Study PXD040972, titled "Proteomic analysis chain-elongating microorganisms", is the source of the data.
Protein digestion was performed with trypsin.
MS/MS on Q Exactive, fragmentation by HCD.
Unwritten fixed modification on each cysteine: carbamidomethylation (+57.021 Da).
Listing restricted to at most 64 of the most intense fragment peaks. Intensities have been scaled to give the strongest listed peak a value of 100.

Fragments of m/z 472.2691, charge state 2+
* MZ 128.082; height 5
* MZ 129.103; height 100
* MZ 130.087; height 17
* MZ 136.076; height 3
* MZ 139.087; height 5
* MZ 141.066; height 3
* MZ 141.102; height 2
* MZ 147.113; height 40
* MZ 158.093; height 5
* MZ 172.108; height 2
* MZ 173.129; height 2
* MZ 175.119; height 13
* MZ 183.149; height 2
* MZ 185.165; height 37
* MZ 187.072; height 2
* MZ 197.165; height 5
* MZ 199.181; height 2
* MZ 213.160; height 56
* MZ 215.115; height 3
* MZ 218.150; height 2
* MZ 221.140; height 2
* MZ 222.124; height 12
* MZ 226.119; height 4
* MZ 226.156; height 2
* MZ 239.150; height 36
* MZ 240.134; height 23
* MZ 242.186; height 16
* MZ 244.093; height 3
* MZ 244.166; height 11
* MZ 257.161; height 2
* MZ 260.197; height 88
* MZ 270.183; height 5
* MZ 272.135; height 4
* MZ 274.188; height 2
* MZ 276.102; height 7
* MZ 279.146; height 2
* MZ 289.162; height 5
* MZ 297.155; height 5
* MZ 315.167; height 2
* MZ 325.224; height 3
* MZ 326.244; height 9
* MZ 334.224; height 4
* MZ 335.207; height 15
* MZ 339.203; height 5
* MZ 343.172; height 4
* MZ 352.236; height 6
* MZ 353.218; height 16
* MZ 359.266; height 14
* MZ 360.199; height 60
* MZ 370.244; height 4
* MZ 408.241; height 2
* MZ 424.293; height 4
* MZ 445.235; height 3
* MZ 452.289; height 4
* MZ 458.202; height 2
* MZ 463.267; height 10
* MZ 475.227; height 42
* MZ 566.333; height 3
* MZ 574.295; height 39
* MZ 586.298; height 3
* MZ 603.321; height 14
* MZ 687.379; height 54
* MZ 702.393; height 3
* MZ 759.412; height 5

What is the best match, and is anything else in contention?
- QKLVDAGGR 0.99

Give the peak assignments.
ion	m/z
y1-NH3	158.09
y1	175.12
y2-NH3	215.12
b4-H2O^2	226.16
b2-H2O	239.15
b2-NH3	240.13
internal DAG	244.09
b2	257.16
y3-NH3	272.14
y3	289.16
y4-NH3	343.17
b3-H2O	352.24
b3-NH3	353.22
y4	360.20
b3	370.24
y8^2	408.24
b4-NH3	452.29
y5-NH3	458.20
precursor-H2O^2	463.27
y5	475.23
b5-H2O	566.33
y6	574.30
y7	687.38

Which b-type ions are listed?
b2 and b3.

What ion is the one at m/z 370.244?
You are looking at b3 at m/z 370.244, which corresponds to the first 3 residues (QKL), charge 1+.

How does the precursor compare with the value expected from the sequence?
theoretical_mz=472.2696; error=-1.1 ppm.

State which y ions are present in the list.
y1, y3, y4, y5, y6, y7 and y8.